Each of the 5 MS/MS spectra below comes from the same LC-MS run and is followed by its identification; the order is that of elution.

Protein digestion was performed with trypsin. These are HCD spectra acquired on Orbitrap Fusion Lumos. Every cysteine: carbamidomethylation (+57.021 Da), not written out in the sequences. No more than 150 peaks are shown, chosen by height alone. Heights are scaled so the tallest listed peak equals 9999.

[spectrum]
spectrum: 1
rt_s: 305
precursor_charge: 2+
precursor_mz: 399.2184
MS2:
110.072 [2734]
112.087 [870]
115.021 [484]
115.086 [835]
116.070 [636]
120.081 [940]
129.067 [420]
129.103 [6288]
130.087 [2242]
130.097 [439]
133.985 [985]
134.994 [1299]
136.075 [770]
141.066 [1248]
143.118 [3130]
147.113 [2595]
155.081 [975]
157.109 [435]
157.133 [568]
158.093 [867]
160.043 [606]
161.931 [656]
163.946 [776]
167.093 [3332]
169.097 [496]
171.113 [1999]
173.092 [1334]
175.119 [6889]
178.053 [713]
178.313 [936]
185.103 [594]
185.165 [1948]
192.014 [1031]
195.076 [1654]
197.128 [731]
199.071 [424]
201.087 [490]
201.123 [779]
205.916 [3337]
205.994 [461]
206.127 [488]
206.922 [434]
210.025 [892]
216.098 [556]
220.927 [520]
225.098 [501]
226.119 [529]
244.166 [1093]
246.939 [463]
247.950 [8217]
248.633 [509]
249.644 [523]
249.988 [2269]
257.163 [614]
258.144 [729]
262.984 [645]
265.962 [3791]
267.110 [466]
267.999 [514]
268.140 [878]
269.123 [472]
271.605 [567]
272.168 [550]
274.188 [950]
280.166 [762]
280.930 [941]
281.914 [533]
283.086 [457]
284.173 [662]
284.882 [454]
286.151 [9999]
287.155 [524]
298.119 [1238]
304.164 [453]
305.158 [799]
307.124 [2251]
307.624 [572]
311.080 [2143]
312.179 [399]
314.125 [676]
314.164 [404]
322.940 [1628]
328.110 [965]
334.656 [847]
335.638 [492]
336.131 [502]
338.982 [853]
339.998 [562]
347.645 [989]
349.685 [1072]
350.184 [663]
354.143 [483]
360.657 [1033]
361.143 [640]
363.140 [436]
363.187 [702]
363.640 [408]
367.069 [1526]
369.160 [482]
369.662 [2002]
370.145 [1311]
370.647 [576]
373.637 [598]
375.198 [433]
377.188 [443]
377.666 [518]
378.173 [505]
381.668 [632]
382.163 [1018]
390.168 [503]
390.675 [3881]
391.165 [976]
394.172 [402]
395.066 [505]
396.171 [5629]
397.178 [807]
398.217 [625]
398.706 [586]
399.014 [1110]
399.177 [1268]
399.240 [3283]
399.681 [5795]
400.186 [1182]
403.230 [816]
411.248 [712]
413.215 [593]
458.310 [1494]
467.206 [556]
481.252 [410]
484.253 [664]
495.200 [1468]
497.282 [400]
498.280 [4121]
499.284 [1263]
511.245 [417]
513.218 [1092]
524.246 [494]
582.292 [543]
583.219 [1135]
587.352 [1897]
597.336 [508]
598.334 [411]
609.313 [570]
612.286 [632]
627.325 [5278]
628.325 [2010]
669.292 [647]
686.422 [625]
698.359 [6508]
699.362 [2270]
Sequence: VAESHVR (99%)
Error: +3.9 ppm
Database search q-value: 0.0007
Observed mass: 796.422 Da
Annotation:
  110.072 imm H
  112.087 imm R-NH3
  143.118 a2
  157.109 y1-H2O
  158.093 y1-NH3
  171.113 b2
  175.119 y1
  249.644 y4^2+
  257.163 y2-NH3
  274.188 y2
  305.158 y5-H2O^2+
  314.164 y5^2+
  336.131 int. ESH-H2O
  349.685 y6^2+
  350.184 y6^2+ M+1
  354.143 int. ESH
  411.248 y3
  481.252 y4-NH3
  498.280 y4
  499.284 y4 M+1
  524.246 b5
  609.313 y5-H2O
  627.325 y5
  628.325 y5 M+1
  698.359 y6
  699.362 y6 M+1

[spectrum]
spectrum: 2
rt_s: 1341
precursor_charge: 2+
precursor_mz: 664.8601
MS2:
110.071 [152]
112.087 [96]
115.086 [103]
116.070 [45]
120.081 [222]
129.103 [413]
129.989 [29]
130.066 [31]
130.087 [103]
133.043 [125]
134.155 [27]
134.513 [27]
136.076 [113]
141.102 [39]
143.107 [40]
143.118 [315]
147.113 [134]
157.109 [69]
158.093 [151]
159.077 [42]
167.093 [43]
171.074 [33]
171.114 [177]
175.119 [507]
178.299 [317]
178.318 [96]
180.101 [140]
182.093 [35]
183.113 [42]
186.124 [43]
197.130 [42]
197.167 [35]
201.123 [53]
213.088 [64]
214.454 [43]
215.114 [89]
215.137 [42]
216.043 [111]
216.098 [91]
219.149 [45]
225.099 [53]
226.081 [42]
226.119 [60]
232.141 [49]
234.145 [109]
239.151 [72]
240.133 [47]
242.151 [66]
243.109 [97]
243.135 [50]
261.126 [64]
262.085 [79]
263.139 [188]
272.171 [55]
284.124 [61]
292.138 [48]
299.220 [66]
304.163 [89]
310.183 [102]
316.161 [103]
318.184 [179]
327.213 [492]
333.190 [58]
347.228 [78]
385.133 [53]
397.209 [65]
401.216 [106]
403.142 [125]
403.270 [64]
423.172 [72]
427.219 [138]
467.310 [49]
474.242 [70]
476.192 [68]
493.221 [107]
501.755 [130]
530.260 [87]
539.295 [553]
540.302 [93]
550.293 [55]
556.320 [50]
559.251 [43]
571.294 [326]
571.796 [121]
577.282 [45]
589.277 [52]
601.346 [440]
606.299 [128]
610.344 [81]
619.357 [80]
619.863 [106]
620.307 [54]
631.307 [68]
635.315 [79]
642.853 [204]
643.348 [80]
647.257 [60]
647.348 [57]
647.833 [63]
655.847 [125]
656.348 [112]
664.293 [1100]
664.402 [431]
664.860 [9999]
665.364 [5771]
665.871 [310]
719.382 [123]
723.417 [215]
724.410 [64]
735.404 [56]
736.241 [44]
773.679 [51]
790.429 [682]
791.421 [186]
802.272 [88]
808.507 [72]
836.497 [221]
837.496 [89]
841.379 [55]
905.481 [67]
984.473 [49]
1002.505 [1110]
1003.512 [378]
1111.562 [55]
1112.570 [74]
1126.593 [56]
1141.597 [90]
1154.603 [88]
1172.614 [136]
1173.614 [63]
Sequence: AVRPDAIICTGR (99%)
Error: +2.0 ppm
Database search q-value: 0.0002
Observed mass: 1327.706 Da
Annotation:
  112.087 imm R-NH3
  133.043 imm C(cam)
  143.118 a2
  157.109 y1-H2O
  158.093 y1-NH3
  159.077 int. TG
  171.114 b2
  175.119 y1
  213.088 int. PD
  215.114 y2-NH3
  232.141 y2
  262.085 int. CT
  284.124 int. PDA
  299.220 a3
  316.161 y3-NH3
  327.213 b3
  333.190 y3
  397.209 int. PDAI
  476.192 y4-NH3
  493.221 y4
  501.755 y9^2+
  539.295 b5
  540.302 b5 M+1
  571.294 y10-NH3^2+
  571.796 y10-NH3^2+ M+1
  589.277 y5-NH3
  606.299 y5
  655.847 parent-H2O^2+
  656.348 parent-H2O^2+ M+1
  664.860 parent^2+
  665.364 parent^2+ M+1
  665.871 parent^2+ M+2
  719.382 y6
  723.417 b7
  790.429 y7
  808.507 a8
  836.497 b8
  837.496 b8 M+1
  1002.505 y9
  1003.512 y9 M+1
  1154.603 b11

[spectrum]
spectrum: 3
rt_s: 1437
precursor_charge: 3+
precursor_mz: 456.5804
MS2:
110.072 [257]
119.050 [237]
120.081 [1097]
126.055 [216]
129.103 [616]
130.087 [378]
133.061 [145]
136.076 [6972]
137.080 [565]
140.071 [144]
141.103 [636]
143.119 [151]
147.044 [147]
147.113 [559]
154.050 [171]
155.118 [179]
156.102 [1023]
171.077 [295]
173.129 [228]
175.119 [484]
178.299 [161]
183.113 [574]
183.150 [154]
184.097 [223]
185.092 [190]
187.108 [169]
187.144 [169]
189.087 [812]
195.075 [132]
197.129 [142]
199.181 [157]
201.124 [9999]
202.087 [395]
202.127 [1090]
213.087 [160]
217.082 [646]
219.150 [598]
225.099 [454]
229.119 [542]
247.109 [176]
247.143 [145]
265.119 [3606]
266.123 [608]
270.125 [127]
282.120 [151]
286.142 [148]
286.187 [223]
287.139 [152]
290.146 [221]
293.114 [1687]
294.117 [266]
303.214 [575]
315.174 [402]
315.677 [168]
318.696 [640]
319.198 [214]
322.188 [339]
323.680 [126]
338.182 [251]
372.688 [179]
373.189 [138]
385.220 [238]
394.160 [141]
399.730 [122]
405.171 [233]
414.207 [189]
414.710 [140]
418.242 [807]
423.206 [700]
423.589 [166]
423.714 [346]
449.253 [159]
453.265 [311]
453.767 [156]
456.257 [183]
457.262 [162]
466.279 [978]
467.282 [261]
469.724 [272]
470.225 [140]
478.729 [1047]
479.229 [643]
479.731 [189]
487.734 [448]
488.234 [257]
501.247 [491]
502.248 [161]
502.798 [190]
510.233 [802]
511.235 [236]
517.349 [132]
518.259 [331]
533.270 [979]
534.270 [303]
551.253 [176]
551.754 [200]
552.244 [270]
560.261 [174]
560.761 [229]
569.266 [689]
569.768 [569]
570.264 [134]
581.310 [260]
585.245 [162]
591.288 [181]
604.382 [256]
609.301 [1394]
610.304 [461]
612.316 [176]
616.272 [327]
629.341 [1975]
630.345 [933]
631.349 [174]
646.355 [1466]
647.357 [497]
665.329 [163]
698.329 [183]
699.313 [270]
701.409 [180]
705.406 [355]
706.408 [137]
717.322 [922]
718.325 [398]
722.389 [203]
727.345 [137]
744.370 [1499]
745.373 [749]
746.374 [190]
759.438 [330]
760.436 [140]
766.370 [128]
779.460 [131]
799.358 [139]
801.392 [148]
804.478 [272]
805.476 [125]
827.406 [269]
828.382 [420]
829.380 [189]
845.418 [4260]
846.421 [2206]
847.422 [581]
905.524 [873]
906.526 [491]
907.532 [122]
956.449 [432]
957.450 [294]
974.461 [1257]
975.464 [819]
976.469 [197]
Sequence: SHGIDVILDDRK (90%)
Error: -0.8 ppm
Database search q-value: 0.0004
Observed mass: 1366.719 Da
Annotation:
  110.072 imm H
  129.103 y1-H2O
  130.087 y1-NH3
  147.113 y1
  225.099 b2
  282.120 b3
  286.187 y2-NH3
  303.214 y2
  323.680 y5^2+
  418.242 y3
  510.233 b5
  511.235 b5 M+1
  533.270 y4
  534.270 y4 M+1
  581.310 a6
  591.288 b6-H2O
  609.301 b6
  610.304 b6 M+1
  646.355 y5
  647.357 y5 M+1
  722.389 b7
  759.438 y6
  760.436 y6 M+1
Probable second peptide in the scan: DIYETDYYRK (3+), giving b2 229.119, y3 466.279, y4 629.341, y5 744.370, y6 845.418, y7 974.461

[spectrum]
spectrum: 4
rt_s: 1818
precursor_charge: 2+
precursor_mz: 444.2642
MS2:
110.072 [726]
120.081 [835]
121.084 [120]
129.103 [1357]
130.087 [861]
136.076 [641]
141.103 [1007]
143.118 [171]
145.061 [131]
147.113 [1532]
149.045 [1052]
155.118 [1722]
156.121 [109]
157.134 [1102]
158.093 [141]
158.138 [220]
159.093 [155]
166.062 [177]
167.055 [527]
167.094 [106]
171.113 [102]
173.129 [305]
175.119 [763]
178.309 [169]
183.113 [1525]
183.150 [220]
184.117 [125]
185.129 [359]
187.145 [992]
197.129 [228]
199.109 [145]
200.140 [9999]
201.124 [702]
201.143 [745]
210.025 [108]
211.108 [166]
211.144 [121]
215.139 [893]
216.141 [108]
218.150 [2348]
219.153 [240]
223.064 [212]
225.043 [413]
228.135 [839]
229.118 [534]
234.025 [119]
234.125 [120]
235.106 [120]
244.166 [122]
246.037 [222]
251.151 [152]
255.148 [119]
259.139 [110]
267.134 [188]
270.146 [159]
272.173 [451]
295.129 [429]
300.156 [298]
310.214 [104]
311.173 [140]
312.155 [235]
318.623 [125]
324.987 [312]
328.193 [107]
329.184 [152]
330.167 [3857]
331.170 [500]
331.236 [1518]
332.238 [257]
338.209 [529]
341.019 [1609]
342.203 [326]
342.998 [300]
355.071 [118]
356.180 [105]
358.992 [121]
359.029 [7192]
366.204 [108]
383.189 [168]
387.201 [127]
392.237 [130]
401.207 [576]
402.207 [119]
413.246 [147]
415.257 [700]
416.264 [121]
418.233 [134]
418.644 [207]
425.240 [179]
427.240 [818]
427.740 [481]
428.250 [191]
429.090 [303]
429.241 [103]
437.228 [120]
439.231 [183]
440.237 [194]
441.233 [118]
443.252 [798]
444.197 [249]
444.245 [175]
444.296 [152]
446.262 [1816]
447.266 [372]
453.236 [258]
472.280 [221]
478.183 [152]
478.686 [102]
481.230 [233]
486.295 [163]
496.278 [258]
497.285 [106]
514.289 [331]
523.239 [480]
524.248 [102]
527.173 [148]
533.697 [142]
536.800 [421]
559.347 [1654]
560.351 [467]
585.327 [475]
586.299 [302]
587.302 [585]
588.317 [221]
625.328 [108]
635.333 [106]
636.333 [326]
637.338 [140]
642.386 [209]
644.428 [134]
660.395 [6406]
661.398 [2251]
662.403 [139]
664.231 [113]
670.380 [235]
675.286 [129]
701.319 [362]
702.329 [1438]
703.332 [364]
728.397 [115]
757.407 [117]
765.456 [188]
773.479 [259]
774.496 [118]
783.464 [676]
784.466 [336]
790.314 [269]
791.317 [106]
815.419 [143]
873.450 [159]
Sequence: NITLDIAK (99%)
Error: +1.6 ppm
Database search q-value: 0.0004
Observed mass: 886.514 Da
Annotation:
  129.103 y1-H2O
  130.087 y1-NH3
  147.113 y1
  200.140 a2
  201.124 y2-NH3
  201.143 a2 M+1
  211.108 b2-NH3
  218.150 y2
  219.153 y2 M+1
  228.135 b2
  300.156 int. DIA
  311.173 b3-H2O
  312.155 b3-NH3
  329.184 b3
  330.167 int. TLD
  331.170 int. TLD M+1
  331.236 y3
  332.238 y3 M+1
  342.203 int. LDI
  425.240 b4-NH3
  428.250 y4-H2O
  443.252 int. ITLD
  446.262 y4
  447.266 y4 M+1
  559.347 y5
  560.351 y5 M+1
  642.386 y6-H2O
  660.395 y6
  661.398 y6 M+1
  662.403 y6 M+2
  670.380 b6
  773.479 y7

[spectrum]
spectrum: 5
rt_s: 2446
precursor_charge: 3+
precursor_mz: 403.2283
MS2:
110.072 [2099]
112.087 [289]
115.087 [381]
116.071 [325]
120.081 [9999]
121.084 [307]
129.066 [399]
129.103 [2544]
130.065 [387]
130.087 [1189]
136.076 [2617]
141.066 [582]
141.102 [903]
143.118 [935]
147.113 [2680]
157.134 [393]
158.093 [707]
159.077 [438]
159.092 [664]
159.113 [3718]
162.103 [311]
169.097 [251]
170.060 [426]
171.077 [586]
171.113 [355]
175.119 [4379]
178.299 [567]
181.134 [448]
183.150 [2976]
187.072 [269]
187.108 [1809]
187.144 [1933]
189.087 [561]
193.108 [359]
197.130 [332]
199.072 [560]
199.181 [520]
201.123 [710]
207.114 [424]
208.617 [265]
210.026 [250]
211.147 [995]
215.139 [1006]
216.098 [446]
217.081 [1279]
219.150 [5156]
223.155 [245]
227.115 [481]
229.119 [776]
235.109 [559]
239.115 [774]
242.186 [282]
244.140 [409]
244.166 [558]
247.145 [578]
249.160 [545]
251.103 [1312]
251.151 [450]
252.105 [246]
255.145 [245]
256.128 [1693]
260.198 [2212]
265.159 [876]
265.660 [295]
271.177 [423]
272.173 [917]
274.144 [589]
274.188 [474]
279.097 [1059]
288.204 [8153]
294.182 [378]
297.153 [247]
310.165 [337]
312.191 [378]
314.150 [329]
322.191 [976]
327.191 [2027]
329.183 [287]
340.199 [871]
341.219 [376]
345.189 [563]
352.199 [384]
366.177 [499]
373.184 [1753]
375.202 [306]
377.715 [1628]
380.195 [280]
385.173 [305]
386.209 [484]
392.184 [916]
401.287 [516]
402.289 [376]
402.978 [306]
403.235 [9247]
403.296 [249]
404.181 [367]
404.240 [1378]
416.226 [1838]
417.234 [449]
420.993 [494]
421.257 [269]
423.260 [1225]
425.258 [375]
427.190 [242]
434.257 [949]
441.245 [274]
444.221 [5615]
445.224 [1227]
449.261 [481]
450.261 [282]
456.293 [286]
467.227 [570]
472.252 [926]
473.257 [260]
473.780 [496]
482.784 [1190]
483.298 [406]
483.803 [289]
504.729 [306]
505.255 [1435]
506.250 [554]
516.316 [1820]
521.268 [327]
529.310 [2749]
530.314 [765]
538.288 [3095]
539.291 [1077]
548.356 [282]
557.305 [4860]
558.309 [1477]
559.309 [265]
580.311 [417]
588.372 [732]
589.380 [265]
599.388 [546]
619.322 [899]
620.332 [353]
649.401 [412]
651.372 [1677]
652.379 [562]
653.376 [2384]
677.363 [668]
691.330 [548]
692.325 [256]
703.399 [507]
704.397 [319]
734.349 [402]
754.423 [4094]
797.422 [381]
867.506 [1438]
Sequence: SREALLDYLK (99%)
Error: +1.8 ppm
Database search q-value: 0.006
Observed mass: 1206.663 Da
Annotation:
  112.087 imm R-NH3
  129.103 y1-H2O
  130.087 y1-NH3
  136.076 imm Y
  147.113 y1
  227.115 b2-NH3
  242.186 y2-H2O
  244.140 b2
  260.198 y2
  345.189 a3
  373.184 b3
  392.184 int. LDY
  416.226 a4
  423.260 y3
  427.190 b4-NH3
  444.221 b4
  445.224 b4 M+1
  529.310 a5
  530.314 a5 M+1
  538.288 y4
  539.291 y4 M+1
  557.305 b5
  558.309 b5 M+1
  559.309 b5 M+2
  651.372 y5
  652.379 y5 M+1